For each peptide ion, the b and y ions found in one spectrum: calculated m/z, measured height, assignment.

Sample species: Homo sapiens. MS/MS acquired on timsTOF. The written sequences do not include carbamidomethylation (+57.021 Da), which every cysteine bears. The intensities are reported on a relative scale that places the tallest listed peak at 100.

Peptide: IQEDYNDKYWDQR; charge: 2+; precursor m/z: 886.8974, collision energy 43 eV
303.178 74 y(2)
371.193 100 b(3)
418.204 43 y(3)
486.219 54 b(4)
604.284 46 y(4)
767.347 93 y(5)
878.353 65 b(7)
895.442 60 y(6)
1010.469 90 y(7)
1470.617 37 b(11)

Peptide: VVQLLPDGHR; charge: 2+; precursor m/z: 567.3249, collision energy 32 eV
327.203 41 b(3)
369.199 66 y(3)
440.287 62 b(4)
553.371 42 b(5)
581.279 52 y(5)
694.363 87 y(6)
807.447 100 y(7)
935.506 52 y(8)
959.531 66 b(9)
1034.574 23 y(9)

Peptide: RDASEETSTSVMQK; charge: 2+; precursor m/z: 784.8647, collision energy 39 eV
343.172 100 b(3)
406.212 100 y(3)
559.247 83 b(5)
977.417 39 b(9)
1010.482 39 y(9)
1064.449 16 b(10)
1163.517 81 b(11)
1294.558 81 b(12)

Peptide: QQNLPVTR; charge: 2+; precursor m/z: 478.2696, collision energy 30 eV
276.167 13 y(2)
371.167 16 b(3)
375.235 17 y(3)
472.288 100 y(4)
484.251 17 b(4)
581.304 19 b(5)
585.372 27 y(5)
699.415 25 y(6)
827.473 14 y(7)

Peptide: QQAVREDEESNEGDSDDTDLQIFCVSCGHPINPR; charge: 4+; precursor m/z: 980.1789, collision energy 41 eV
427.230 58 b(4)
543.247 86 b(9)^2
583.331 92 b(5)
596.352 73 y(5)
648.800 69 y(11)^2
708.305 92 b(12)^2
712.374 36 b(6)
722.335 48 y(12)^2
736.816 58 b(13)^2
794.330 61 b(14)^2
827.401 67 b(7)
956.443 23 b(8)
956.961 57 y(16)^2
1007.485 69 y(17)^2
1037.495 60 y(9)
1064.999 52 y(18)^2
1085.486 59 b(9)
1117.452 59 b(20)^2
1122.512 90 y(19)^2
1136.563 9 y(10)
1166.028 30 y(20)^2
1316.574 79 y(23)^2
1417.111 100 y(25)^2

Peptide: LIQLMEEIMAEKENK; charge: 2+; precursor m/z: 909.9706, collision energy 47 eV
227.175 15 b(2)
261.156 10 y(2)
355.234 100 b(3)
390.198 20 y(3)
468.318 46 b(4)
518.293 21 y(4)
599.359 15 b(5)
647.336 22 y(5)
718.373 56 y(6)
728.401 11 b(6)
849.413 12 y(7)
857.444 10 b(7)
962.498 35 y(8)
970.528 13 b(8)
1091.540 36 y(9)
1172.605 12 b(10)
1220.583 12 y(10)
1301.648 10 b(11)
1351.623 21 y(11)
1464.707 2 y(12)